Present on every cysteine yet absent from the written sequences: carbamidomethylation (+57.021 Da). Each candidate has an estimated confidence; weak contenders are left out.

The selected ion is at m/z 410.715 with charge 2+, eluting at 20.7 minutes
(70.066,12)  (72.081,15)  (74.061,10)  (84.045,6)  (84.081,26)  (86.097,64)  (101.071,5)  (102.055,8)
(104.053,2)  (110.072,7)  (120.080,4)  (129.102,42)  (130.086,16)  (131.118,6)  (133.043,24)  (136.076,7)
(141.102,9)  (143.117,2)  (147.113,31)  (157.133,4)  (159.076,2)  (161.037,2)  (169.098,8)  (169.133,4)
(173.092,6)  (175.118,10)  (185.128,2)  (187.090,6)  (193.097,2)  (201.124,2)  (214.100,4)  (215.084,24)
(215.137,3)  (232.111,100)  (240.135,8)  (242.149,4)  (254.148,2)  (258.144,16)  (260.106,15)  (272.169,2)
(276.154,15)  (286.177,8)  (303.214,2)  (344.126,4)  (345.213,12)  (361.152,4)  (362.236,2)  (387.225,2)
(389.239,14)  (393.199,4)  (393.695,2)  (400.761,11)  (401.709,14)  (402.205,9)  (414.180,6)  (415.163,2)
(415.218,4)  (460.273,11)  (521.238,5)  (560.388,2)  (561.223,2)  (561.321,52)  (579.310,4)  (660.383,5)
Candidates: {"CVTALEK": 0.98}
Formula: C34H61N9O12S
Matched intensity: 74%
Observed mass: 819.415 Da
Peak annotations:
(70.066,12)(unknown)  (72.081,15)(imm. V)  (74.061,10)(imm. T)  (84.045,6)(imm. E-H2O)  (84.081,26)(imm. K-NH3)  (86.097,64)(imm. L/I)  (101.071,5)(unknown)  (102.055,8)(imm. E)
(104.053,2)(unknown)  (110.072,7)(unknown)  (120.080,4)(unknown)  (129.102,42)(y1-H2O)  (130.086,16)(y1-NH3)  (131.118,6)(unknown)  (133.043,24)(a1)  (136.076,7)(unknown)
(141.102,9)(unknown)  (143.117,2)(unknown)  (147.113,31)(y1)  (157.133,4)(int AL-CO)  (159.076,2)(unknown)  (161.037,2)(unknown)  (169.098,8)(unknown)  (169.133,4)(unknown)
(173.092,6)(int TA)  (175.118,10)(unknown)  (185.128,2)(int AL)  (187.090,6)(unknown)  (193.097,2)(unknown)  (201.124,2)(int VT)  (214.100,4)(unknown)  (215.084,24)(unknown)
(215.137,3)(unknown)  (232.111,100)(a2)  (240.135,8)(unknown)  (242.149,4)(unknown)  (254.148,2)(unknown)  (258.144,16)(y2-H2O)  (260.106,15)(b2)  (272.169,2)(unknown)
(276.154,15)(y2)  (286.177,8)(int TAL)  (303.214,2)(unknown)  (344.126,4)(unknown)  (345.213,12)(unknown)  (361.152,4)(b3)  (362.236,2)(unknown)  (387.225,2)(unknown)
(389.239,14)(y3)  (393.199,4)(unknown)  (393.695,2)(unknown)  (400.761,11)(unknown)  (401.709,14)(precursor-H2O²⁺)  (402.205,9)(precursor-NH3²⁺)  (414.180,6)(b4-H2O)  (415.163,2)(unknown)
(415.218,4)(int TALE)  (460.273,11)(y4)  (521.238,5)(unknown)  (560.388,2)(unknown)  (561.223,2)(unknown)  (561.321,52)(y5)  (579.310,4)(unknown)  (660.383,5)(y6)

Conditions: Species of origin: Nasonia vitripennis. Proteolysis: trypsin. The experiment used Q Exactive HF as its mass spectrometer.